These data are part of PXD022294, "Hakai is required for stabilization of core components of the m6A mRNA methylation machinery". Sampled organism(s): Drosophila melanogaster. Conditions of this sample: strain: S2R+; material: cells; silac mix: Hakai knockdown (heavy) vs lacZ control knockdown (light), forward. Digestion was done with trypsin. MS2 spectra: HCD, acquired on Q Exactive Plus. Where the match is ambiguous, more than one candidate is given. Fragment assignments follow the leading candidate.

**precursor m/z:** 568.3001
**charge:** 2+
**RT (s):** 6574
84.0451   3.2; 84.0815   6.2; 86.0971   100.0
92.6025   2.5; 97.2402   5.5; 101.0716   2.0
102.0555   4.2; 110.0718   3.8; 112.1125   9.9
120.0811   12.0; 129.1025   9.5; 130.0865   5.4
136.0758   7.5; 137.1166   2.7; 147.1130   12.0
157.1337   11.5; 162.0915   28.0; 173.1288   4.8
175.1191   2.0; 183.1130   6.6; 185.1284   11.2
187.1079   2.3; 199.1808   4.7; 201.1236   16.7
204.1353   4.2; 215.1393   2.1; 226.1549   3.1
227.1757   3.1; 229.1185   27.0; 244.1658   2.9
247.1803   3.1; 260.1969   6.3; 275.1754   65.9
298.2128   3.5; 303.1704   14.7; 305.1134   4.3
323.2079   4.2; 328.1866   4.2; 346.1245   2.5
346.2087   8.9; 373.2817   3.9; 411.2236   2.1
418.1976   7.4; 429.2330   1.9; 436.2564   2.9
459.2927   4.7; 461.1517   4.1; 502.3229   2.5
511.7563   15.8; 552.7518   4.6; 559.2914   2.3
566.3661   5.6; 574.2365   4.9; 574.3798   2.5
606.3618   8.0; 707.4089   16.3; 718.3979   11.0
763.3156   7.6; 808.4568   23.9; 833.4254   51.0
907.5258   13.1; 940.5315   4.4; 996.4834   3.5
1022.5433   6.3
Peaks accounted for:
147.1130	y1
260.1969	y2
373.2817	y3
502.3229	y4
718.3979	y6
833.4254	y7
996.4834	y8
303.1704	b2
418.1976	b3
763.3156	b6
129.1025	y1-H2O
130.0865	y1-NH3
112.1125	a1
275.1754	a2
559.2914	prec-H2O++
199.1808	int LL-CO
227.1757	int LL
346.1245	int SEE
461.1517	int DSEE
84.0451	immonium E-H2O
84.0815	immonium K-NH3
86.0971	immonium L/I
102.0555	immonium E
136.0758	immonium Y
Rank 1: [+26.0157]-IYDSEELLK (prob. 80%)
Neutral mass: 1134.586 Da